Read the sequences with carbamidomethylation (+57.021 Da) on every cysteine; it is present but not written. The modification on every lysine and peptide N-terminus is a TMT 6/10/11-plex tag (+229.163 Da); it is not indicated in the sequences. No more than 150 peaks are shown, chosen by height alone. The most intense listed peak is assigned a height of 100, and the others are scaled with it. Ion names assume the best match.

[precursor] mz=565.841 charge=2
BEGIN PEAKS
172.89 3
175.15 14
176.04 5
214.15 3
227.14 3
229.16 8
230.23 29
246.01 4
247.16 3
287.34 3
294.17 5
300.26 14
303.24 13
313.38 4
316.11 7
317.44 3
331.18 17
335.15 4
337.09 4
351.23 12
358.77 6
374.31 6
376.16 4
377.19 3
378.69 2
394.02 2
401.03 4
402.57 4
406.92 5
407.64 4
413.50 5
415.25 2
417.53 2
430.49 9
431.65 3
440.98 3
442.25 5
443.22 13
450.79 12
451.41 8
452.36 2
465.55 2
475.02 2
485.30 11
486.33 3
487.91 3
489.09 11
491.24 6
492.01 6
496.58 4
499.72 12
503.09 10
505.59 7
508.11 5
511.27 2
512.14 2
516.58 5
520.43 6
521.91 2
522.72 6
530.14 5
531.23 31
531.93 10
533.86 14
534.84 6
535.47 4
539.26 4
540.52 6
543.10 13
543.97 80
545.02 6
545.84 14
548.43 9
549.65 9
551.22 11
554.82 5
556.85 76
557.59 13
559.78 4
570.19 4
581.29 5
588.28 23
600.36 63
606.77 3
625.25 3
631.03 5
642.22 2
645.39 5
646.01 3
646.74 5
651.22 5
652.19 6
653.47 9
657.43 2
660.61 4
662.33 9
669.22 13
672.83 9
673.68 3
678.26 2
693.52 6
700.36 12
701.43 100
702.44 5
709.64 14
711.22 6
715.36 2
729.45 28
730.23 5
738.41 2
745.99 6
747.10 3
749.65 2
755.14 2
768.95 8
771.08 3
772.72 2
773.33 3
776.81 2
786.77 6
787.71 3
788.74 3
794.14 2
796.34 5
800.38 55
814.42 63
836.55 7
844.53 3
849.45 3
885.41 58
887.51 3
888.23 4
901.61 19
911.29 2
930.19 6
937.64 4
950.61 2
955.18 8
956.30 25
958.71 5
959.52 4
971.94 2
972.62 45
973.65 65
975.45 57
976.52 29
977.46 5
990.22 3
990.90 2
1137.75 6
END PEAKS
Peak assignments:
175.15	y1 +R
246.01	y2 +A
430.49	y4 +LA
543.10	y5 +I
600.36	y6 +G
729.45	y7 +E
800.38	y8 +A
331.18	b1 +T
531.23	b3 +AE
588.28	b4 +G
701.43	b5 +I
814.42	b6 +L
885.41	b7 +A
303.24	a1
374.31	a2
503.09	a3
556.85	p-18^2+
431.65	y4 13C
702.44	b5 13C
Top candidate: TAEGILAAR (confidence 99%)
Modifications: only the fixed ones | Formula: C46[13C]4H88N13[15N]O15 | Observed mass: 1129.667 Da

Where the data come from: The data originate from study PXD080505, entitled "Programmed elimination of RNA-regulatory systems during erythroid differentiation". The study covers Homo sapiens and Mus musculus. Experimental condition: material: sorted blood reticulocytes; method: TMT multiplexed, SPS-MS3 with FAIMS; fraction: BPRP fraction 03. Proteins were subjected to digestion with trypsin. The technique used to fragment the peptides was CID. MS2 resolution: low (0.5 m/z tolerance).